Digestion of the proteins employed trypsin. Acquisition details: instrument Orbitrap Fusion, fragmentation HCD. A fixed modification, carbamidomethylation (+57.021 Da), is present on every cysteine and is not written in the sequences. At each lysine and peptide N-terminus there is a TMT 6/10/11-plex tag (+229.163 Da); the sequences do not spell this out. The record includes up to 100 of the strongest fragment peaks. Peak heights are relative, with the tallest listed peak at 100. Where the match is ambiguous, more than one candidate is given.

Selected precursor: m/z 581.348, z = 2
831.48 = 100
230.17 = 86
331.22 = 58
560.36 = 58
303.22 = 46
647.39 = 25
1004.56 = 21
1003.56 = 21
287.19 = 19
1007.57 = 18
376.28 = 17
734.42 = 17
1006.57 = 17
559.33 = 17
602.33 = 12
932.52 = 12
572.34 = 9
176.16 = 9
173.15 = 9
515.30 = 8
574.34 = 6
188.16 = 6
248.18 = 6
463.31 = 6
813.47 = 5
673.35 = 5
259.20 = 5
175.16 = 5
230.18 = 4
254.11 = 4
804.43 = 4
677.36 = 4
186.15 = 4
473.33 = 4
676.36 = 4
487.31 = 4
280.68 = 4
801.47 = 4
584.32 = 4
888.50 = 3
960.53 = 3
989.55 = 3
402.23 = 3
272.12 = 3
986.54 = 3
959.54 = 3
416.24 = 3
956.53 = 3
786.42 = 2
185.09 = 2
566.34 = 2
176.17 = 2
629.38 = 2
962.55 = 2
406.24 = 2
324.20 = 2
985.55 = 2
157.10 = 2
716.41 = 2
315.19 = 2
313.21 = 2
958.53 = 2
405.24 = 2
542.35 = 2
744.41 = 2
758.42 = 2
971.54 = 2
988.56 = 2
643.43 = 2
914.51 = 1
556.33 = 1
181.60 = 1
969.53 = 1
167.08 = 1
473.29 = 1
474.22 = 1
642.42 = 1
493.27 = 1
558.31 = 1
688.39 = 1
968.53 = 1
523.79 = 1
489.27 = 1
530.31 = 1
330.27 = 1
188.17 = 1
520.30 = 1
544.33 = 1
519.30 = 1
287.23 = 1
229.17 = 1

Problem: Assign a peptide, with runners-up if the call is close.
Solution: TPSSPSK (confident, 99%)

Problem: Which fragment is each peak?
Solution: 157.10: internal PS-CO; 167.08: internal PS-H2O; 185.09: internal PS; 230.17: intact tag; 254.11: internal PSS-H2O; 272.12: internal PSS; 303.22: a1; 315.19: y4-H2O^2+; 324.20: y4^2+; 331.22: b1; 376.28: y1; 416.24: y6^2+; 463.31: y2; 487.31: a3; 515.30: b3; 542.35: y3-H2O; 560.36: y3; 572.34: parent-H2O^2+; 574.34: a4; 584.32: b4-H2O; 602.33: b4; 629.38: y4-H2O; 647.39: y4; 716.41: y5-H2O; 734.42: y5; 758.42: a6; 786.42: b6; 813.47: y6-H2O; 831.48: y6